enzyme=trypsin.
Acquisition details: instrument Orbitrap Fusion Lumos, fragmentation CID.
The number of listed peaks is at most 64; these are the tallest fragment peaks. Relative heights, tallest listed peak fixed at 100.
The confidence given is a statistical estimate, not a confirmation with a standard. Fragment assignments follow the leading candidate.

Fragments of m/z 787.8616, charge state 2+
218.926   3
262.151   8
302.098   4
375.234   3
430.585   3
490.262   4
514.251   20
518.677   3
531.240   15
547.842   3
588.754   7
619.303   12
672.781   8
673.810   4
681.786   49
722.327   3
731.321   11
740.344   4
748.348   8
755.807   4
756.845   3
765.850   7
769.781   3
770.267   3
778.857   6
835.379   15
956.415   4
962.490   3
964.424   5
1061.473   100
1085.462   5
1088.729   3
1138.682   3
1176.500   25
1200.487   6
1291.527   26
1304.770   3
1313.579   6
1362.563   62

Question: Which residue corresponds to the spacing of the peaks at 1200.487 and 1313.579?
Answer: It works out to 113.092, which fits leucine or isoleucine (L/I) (residue mass 113.084).

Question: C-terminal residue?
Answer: Arginine (R).

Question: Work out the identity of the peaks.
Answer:
- 262.151: y2 +SR
- 375.234: y3 +I
- 490.262: y4 +D
- 619.303: y5 +E
- 748.348: y6 +E
- 835.379: y7 +S
- 964.424: y8 +E
- 1061.473: y9 +P
- 531.240: y9(2+)
- 1176.500: y10 +D
- 588.754: y10(2+)
- 1291.527: y11 +D
- 1362.563: y12 +A
- 681.786: y12(2+)
- 731.321: y13(2+) +V
- 514.251: b5
- 740.344: b7 +PE
- 956.415: b9 +SE
- 1085.462: b10 +E
- 1200.487: b11 +D
- 1313.579: b12 +I
- 672.781: y12-18(2+)
- 778.857: precursor-18(2+)
- 302.098: internal-ADD

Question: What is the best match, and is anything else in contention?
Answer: {"IVADDPESEEDISR": "near certain, 99%"}